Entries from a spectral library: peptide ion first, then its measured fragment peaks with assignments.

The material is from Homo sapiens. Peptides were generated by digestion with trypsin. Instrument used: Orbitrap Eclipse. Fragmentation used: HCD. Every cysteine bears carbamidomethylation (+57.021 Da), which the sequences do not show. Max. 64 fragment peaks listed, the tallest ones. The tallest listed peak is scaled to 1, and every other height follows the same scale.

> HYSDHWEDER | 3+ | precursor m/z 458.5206
MZ 110.071 INT 0.31 (immonium H)
MZ 129.102 INT 0.11
MZ 130.086 INT 0.04
MZ 133.032 INT 0.17
MZ 138.091 INT 0.12
MZ 145.097 INT 0.05
MZ 147.113 INT 0.10
MZ 151.042 INT 0.04
MZ 157.133 INT 0.05
MZ 159.091 INT 0.20 (immonium W)
MZ 165.004 INT 0.16
MZ 173.092 INT 0.06
MZ 175.042 INT 0.03
MZ 175.119 INT 0.12 (y1)
MZ 181.529 INT 0.09
MZ 185.128 INT 0.03
MZ 199.180 INT 0.09
MZ 212.102 INT 0.05
MZ 223.063 INT 0.26
MZ 227.175 INT 0.04
MZ 229.129 INT 0.05
MZ 237.025 INT 0.15
MZ 255.035 INT 1.00
MZ 257.031 INT 0.06
MZ 273.046 INT 0.09
MZ 273.134 INT 0.05 (a2)
MZ 278.153 INT 0.05
MZ 301.129 INT 0.07 (b2)
MZ 304.161 INT 0.33 (y2)
MZ 306.630 INT 0.05
MZ 320.627 INT 0.09 (b5++)
MZ 322.693 INT 0.06
MZ 367.233 INT 0.07
MZ 397.709 INT 0.05
MZ 413.217 INT 0.05
MZ 413.696 INT 0.14
MZ 416.250 INT 0.11
MZ 419.188 INT 0.04 (y3)
MZ 449.252 INT 0.06
MZ 449.708 INT 0.05
MZ 452.517 INT 0.05 (p-H2O+++)
MZ 460.257 INT 0.09
MZ 503.187 INT 0.14 (b4)
MZ 513.313 INT 0.15
MZ 514.315 INT 0.20
MZ 531.295 INT 0.06
MZ 535.701 INT 0.10 (b8++)
MZ 548.230 INT 0.15 (y4)
MZ 550.308 INT 0.13
MZ 566.293 INT 0.04
MZ 590.368 INT 0.05
MZ 599.259 INT 0.04
MZ 614.361 INT 0.03
MZ 615.364 INT 0.07
MZ 618.747 INT 0.05 (y9++)
MZ 640.245 INT 0.10 (b5)
MZ 642.416 INT 0.19
MZ 643.420 INT 0.30
MZ 644.378 INT 0.60
MZ 675.389 INT 0.05
MZ 676.350 INT 0.11
MZ 734.308 INT 0.21 (y5)
MZ 742.419 INT 0.05
MZ 743.420 INT 0.16
Confidence: confident

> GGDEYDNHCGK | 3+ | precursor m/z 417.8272
MZ 110.071 INT 0.20 (immonium H)
MZ 115.050 INT 0.52 (b2)
MZ 120.081 INT 0.08
MZ 127.050 INT 0.36
MZ 129.102 INT 0.36 (y1-H2O)
MZ 130.086 INT 0.12 (y1-NH3)
MZ 136.075 INT 0.68 (immonium Y)
MZ 138.091 INT 0.12
MZ 145.060 INT 0.13 (int. GD-CO)
MZ 147.112 INT 0.16 (y1)
MZ 158.092 INT 0.09
MZ 165.004 INT 0.06
MZ 173.055 INT 0.27 (int. GD)
MZ 173.128 INT 0.08
MZ 175.119 INT 0.13
MZ 181.060 INT 0.16
MZ 181.528 INT 0.09
MZ 185.055 INT 0.09
MZ 199.071 INT 0.11
MZ 204.134 INT 0.17 (y2)
MZ 217.081 INT 0.45 (int. DE-CO)
MZ 223.063 INT 0.06
MZ 230.077 INT 0.31 (b3)
MZ 245.076 INT 0.38 (int. DE)
MZ 247.107 INT 0.18
MZ 252.108 INT 0.08 (int. NH)
MZ 255.035 INT 0.16
MZ 265.118 INT 0.14
MZ 275.102 INT 0.08
MZ 276.166 INT 0.06
MZ 279.097 INT 0.08 (int. YD)
MZ 285.135 INT 0.07
MZ 291.110 INT 0.07
MZ 298.096 INT 0.10 (int. HC)
MZ 305.699 INT 0.07
MZ 308.136 INT 0.26 (y5++)
MZ 344.124 INT 0.08
MZ 357.137 INT 0.11 (y6-NH3++)
MZ 364.164 INT 0.44 (y3)
MZ 365.650 INT 0.41 (y6++)
MZ 368.135 INT 0.06
MZ 379.813 INT 0.07 (y9+++)
MZ 391.195 INT 0.06
MZ 393.423 INT 0.14
MZ 393.675 INT 0.06
MZ 395.711 INT 0.08
MZ 409.216 INT 0.07
MZ 438.668 INT 0.13 (y7-NH3++)
MZ 447.181 INT 1.00 (y7++)
MZ 494.185 INT 0.15
MZ 501.222 INT 0.25 (y4)
MZ 502.697 INT 0.85 (y8-H2O++)
MZ 511.702 INT 0.43 (y8++)
MZ 551.205 INT 0.10
MZ 560.211 INT 0.10 (y9-H2O++)
MZ 560.707 INT 0.12 (y9-NH3++)
MZ 569.216 INT 0.65 (y9++)
MZ 597.726 INT 0.17 (y10++)
MZ 615.265 INT 0.25 (y5)
MZ 634.350 INT 0.08
MZ 712.280 INT 0.06 (y6-H2O)
MZ 713.266 INT 0.13 (y6-NH3)
MZ 730.291 INT 0.50 (y6)
MZ 893.354 INT 0.27 (y7)
Confidence: confident

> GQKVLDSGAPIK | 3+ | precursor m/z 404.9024
MZ 110.071 INT 0.14
MZ 120.081 INT 0.06
MZ 129.066 INT 0.12 (int. GA)
MZ 129.102 INT 0.63 (y1-H2O)
MZ 130.086 INT 0.21 (y1-NH3)
MZ 138.091 INT 0.10
MZ 141.066 INT 0.05
MZ 145.061 INT 0.06 (int. SG)
MZ 147.113 INT 0.43 (y1)
MZ 152.034 INT 0.06
MZ 169.061 INT 0.14 (b2-NH3)
MZ 175.071 INT 0.06
MZ 175.119 INT 0.12
MZ 179.128 INT 0.17 (y3++)
MZ 181.532 INT 0.07
MZ 183.149 INT 0.44 (int. PI-CO)
MZ 185.165 INT 0.05
MZ 186.087 INT 0.17 (b2)
MZ 187.144 INT 0.06
MZ 193.131 INT 0.07
MZ 211.144 INT 0.19 (int. PI)
MZ 226.118 INT 0.07 (int. GAP)
MZ 227.163 INT 0.05
MZ 229.118 INT 0.07 (int. LD)
MZ 239.114 INT 0.05
MZ 240.134 INT 0.10
MZ 241.160 INT 0.12
MZ 242.077 INT 0.06
MZ 249.673 INT 0.21
MZ 260.197 INT 0.17 (y2)
MZ 286.673 INT 0.08 (y6++)
MZ 297.156 INT 0.09 (b3-NH3)
MZ 311.208 INT 0.07
MZ 312.671 INT 0.07 (b6-NH3++)
MZ 313.474 INT 0.10
MZ 314.182 INT 0.06 (b3)
MZ 322.187 INT 0.13
MZ 329.181 INT 0.05
MZ 329.515 INT 0.13
MZ 335.182 INT 0.05 (y7-H2O++)
MZ 347.158 INT 0.07
MZ 357.249 INT 1.00 (y3)
MZ 384.852 INT 0.50
MZ 385.701 INT 0.06
MZ 395.240 INT 0.10 (b4-H2O)
MZ 396.224 INT 0.08 (b4-NH3)
MZ 398.857 INT 0.07
MZ 413.251 INT 0.35 (b4)
MZ 428.286 INT 0.20 (y4)
MZ 451.229 INT 0.07
MZ 456.281 INT 0.10 (int. KVLD)
MZ 485.307 INT 0.49 (y5)
MZ 510.761 INT 0.06
MZ 514.310 INT 0.18 (y10++)
MZ 526.334 INT 0.09 (b5)
MZ 572.340 INT 0.52 (y6)
MZ 641.361 INT 0.10 (b6)
MZ 669.352 INT 0.05 (y7-H2O)
MZ 687.366 INT 0.37 (y7)
MZ 750.377 INT 0.06
MZ 767.402 INT 0.05 (b8-H2O)
MZ 768.391 INT 0.05 (b8-NH3)
MZ 800.450 INT 0.12 (y8)
MZ 899.517 INT 0.06 (y9)
Confidence: confident